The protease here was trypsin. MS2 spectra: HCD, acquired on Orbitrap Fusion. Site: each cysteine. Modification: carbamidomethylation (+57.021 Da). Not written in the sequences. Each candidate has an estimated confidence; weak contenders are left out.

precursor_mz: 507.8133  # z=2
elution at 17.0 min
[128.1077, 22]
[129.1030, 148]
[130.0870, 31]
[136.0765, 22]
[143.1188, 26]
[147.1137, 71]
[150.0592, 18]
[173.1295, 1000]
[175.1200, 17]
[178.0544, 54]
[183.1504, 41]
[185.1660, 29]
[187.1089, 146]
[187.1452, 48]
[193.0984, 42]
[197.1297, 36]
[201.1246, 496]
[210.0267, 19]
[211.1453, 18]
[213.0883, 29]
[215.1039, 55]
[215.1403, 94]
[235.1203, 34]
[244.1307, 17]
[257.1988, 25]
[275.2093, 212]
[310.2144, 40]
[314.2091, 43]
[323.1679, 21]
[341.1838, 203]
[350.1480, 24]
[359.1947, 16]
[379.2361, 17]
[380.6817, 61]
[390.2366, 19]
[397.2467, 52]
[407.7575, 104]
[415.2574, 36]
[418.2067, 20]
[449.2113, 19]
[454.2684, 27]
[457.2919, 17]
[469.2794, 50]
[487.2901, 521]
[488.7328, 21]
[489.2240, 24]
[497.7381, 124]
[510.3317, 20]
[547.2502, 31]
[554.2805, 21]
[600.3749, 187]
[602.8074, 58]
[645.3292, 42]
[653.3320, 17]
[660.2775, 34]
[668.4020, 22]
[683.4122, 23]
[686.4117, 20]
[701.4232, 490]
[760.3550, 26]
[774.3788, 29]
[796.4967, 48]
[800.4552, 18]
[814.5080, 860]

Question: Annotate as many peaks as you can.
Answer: {"y1+": 147.1137, "y2+": 275.2093, "y3+": 390.2366, "y4+": 487.2901, "y5+": 600.3749, "y6+": 701.4232, "y7+": 814.5080, "y7++": 407.7575, "y8++": 457.2919, "b2+": 201.1246, "b3+": 314.2091, "b4+": 415.2574, "y1-H2O+": 129.1030, "y1-NH3+": 130.0870, "y2-H2O+": 257.1988, "y4-H2O+": 469.2794, "y6-H2O+": 683.4122, "y7-H2O+": 796.4967, "b4-H2O+": 397.2467, "b5-H2O+": 510.3317, "a2+": 173.1295, "internal-LP-CO": 183.1504, "internal-IT-CO": 187.1452, "internal-IT-H2O": 197.1297, "internal-LP": 211.1453, "internal-PD": 213.0883, "internal-IT": 215.1403, "internal-DK": 244.1307, "internal-PDK": 341.1838, "internal-LPDK": 454.2684}

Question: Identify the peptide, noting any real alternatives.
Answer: TVITLPDKK
Confidence: 0.99